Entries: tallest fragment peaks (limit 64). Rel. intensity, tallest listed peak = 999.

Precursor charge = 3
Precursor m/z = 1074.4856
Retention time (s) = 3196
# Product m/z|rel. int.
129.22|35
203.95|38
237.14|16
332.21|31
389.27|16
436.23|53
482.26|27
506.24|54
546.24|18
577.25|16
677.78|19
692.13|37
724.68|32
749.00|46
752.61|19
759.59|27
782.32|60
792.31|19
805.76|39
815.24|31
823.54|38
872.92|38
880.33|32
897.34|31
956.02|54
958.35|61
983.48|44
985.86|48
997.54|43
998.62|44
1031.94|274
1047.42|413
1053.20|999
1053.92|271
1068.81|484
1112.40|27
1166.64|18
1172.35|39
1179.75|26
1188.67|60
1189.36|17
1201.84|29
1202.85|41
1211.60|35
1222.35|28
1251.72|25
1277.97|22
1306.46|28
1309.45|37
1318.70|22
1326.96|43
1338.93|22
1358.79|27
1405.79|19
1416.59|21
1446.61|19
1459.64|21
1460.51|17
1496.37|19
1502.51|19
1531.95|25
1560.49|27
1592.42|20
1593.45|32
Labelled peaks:
- y2, 203.95
- y4, 332.21
- y6, 506.24
- y8, 782.32
- y9, 897.34
- y13, 1306.46
- y26 2+, 1459.64
- b4, 546.24
- b10, 1309.45
- b11, 1446.61
- b12, 1560.49
- b22 2+, 1358.79
- y10-NH3, 1047.42
- b20-H2O 2+, 1211.60
- precursor-H2O 3+, 1068.81
Top hit: M(+15.99)RLEKEIETYHNLLEGGQEDFESSGAGK, carrying a calcium ion in place of two protons (+37.947 Da) at an undetermined site
Match confidence: possible
Observed mass: 3220.435 Da

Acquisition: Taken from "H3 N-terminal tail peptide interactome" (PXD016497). In terms of species, the sample is from Xenopus laevis. The sample: material: egg extract; extract: biotinylated H3.3 N-terminal tail peptide pull-down, streptavidin beads. The peptides result from digestion with trypsin. Fragmentation was carried out by HCD, with Orbitrap Fusion as the instrument. Fragment tolerance: 0.5 m/z.